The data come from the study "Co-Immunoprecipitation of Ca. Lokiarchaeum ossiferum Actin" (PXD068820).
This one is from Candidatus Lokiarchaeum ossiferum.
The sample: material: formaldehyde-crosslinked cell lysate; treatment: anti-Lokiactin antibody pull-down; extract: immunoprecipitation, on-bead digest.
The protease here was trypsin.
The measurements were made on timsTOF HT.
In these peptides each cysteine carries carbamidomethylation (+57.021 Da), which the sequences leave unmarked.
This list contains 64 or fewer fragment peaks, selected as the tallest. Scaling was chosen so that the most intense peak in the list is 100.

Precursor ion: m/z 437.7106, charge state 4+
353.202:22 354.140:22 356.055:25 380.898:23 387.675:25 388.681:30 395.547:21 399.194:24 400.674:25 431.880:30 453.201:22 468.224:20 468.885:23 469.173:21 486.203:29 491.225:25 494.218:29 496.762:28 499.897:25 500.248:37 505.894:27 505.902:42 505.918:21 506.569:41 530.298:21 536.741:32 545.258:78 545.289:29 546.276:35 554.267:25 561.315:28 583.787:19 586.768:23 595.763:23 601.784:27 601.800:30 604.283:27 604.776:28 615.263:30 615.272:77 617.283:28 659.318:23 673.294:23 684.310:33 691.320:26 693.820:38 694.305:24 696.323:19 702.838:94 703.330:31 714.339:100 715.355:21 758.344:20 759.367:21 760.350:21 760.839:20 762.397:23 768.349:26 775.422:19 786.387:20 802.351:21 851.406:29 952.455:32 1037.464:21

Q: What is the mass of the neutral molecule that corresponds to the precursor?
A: In daltons, 1746.813, from (m/z − 1.00728) × 4.

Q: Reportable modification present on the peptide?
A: Nope.

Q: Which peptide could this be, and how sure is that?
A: TLESDLHTHVDTHDK (99%)

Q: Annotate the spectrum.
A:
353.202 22 ?
354.140 22 internal DTH
356.055 25 ?
380.898 23 ?
387.675 25 ?
388.681 30 ?
395.547 21 ?
399.194 24 y3
400.674 25 ?
431.880 30 ?
453.201 22 ?
468.224 20 y8-17^2
468.885 23 y12^3
469.173 21 ?
486.203 29 ?
491.225 25 ?
494.218 29 ?
496.762 28 ?
499.897 25 ?
500.248 37 y4
505.894 27 ?
505.902 42 ?
505.918 21 ?
506.569 41 ?
530.298 21 ?
536.741 32 y9-17^2
545.258 78 y9^2
545.289 29 ?
546.276 35 ?
554.267 25 ?
561.315 28 ?
583.787 19 ?
586.768 23 ?
595.763 23 ?
601.784 27 ?
601.800 30 y10^2
604.283 27 ?
604.776 28 ?
615.263 30 ?
615.272 77 y5
617.283 28 ?
659.318 23 b6
673.294 23 ?
684.310 33 ?
691.320 26 ?
693.820 38 y12-18^2
694.305 24 y12-17^2
696.323 19 y6-18
702.838 94 y12^2
703.330 31 ?
714.339 100 y6
715.355 21 ?
758.344 20 y13-18^2
759.367 21 ?
760.350 21 ?
760.839 20 ?
762.397 23 ?
768.349 26 ?
775.422 19 ?
786.387 20 ?
802.351 21 ?
851.406 29 y7
952.455 32 y8
1037.464 21 ?

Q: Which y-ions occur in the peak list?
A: y3, y4, y5, y6, y7, y8, y9, y10 and y12.